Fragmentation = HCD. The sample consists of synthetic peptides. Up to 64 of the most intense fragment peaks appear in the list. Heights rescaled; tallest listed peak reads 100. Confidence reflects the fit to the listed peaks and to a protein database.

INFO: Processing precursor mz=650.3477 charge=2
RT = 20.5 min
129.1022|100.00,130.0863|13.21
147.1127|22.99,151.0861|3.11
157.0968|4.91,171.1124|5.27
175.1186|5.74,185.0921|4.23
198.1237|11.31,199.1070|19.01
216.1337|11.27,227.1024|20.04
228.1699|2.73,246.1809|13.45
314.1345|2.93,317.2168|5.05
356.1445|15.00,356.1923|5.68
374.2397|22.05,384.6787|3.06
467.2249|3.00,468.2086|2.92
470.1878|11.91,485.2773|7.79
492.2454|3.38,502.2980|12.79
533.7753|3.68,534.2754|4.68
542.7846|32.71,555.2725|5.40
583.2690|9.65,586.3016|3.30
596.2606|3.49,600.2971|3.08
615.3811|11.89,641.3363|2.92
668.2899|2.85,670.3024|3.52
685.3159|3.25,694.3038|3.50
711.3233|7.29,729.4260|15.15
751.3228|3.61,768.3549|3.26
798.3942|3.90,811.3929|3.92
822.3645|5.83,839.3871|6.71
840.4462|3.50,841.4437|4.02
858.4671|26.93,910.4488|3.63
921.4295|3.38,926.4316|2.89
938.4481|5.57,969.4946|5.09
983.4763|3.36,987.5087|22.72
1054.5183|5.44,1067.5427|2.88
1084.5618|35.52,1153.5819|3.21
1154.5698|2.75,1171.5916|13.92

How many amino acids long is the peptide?
Number of residues: 12.

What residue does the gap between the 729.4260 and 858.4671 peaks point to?
The separation is 129.0411, consistent with glutamate (E) at residue mass 129.0426.

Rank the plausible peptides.
KSPEENLQGAVK [99%]

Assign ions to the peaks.
147.1127 [y1] | 246.1809 [y2] | 317.2168 [y3] | 374.2397 [y4] | 502.2980 [y5] | 615.3811 [y6] | 729.4260 [y7] | 858.4671 [y8] | 987.5087 [y9] | 1084.5618 [y10] | 542.7846 [y10 2+] | 1171.5916 [y11] | 586.3016 [y11 2+] | 216.1337 [b2] | 685.3159 [b6] | 798.3942 [b7] | 983.4763 [b9] | 492.2454 [b9 2+] | 1054.5183 [b10] | 1153.5819 [b11] | 129.1022 [y1-H2O] | 130.0863 [y1-NH3] | 228.1699 [y2-H2O] | 841.4437 [y8-NH3] | 969.4946 [y9-H2O] | 1067.5427 [y10-NH3] | 533.7753 [y10-H2O 2+] | 534.2754 [y10-NH3 2+] | 1154.5698 [y11-NH3] | 198.1237 [b2-H2O] | 199.1070 [b2-NH3] | 668.2899 [b6-NH3] | 641.3363 [precursor-H2O 2+] | 157.0968 [SP-CO internal] | 171.1124 [AV internal] | 185.0921 [SP internal] | 227.1024 [PE internal] | 314.1345 [SPE internal] | 356.1445 [PEE internal] | 356.1923 [NLQ internal] | 470.1878 [PEEN internal] | 583.2690 [PEENL internal]

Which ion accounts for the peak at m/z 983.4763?
You are looking at b9 at m/z 983.4763, which corresponds to the first 9 residues (KSPEENLQG), charge 1+.

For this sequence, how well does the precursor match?
That is an error of -1.7 ppm, since the calculated m/z is 650.3488.